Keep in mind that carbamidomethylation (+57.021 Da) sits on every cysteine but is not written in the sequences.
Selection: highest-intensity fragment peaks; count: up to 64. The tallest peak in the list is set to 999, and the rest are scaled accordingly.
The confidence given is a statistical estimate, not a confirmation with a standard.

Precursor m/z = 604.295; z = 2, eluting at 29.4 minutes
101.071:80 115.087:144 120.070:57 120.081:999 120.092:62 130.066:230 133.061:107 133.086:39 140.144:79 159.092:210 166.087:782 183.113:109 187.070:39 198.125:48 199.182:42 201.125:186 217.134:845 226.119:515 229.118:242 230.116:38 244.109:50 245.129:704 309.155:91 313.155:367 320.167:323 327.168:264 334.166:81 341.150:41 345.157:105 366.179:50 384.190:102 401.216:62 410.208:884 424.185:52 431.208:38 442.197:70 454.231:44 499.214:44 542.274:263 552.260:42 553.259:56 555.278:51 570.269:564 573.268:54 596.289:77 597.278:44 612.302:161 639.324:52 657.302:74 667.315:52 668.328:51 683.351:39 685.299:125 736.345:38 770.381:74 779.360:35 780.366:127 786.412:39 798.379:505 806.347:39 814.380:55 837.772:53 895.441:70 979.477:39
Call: IDPQTGWPFF
Match confidence: high
Lower-ranked matches: none in contention
Chemical formula: C60H78N12O15
Backbone bonds with an ion: 7 of 9
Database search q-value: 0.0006
Measured neutral mass: 1206.575 Da
Peptide ends: one end was not made by the enzyme
Order not fixed by the main ion series: I1-D2, P3-Q4
Fragment ions:
y1: 166.087
y2: 313.155
y3: 410.208
y4: 596.289
y8: 979.477
b2: 229.118
b4: 454.231
b5: 555.278
b6: 612.302
b7: 798.379
b8: 895.441
y6-H2O: 736.345
b7-H2O: 780.366
a2: 201.125
a7: 770.381
int PQ-CO: 198.125
int PF-CO: 217.134
int PQ: 226.119
int QT: 230.116
int GW: 244.109
int PF: 245.129
int PQT-H2O: 309.155
int PQT: 327.168
int TGW: 345.157
int PQTG: 384.190
int WPF: 431.208
int DPQT: 442.197
int PQTGW: 570.269
Q immonium: 101.071
F immonium: 120.081
W immonium: 159.092

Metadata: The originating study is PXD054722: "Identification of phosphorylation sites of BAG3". Organism(s): Homo sapiens. The sample: strain: HEK293; material: cells; genotype: BAG3-FLAG + CaMKIIβ(D-S)-Myc overexpression; extract: anti-FLAG immunoprecipitate, BAG3 gel band, trypsin digest. Proteolytic enzyme: trypsin. Spectra from Q Exactive, fragmentation method HCD.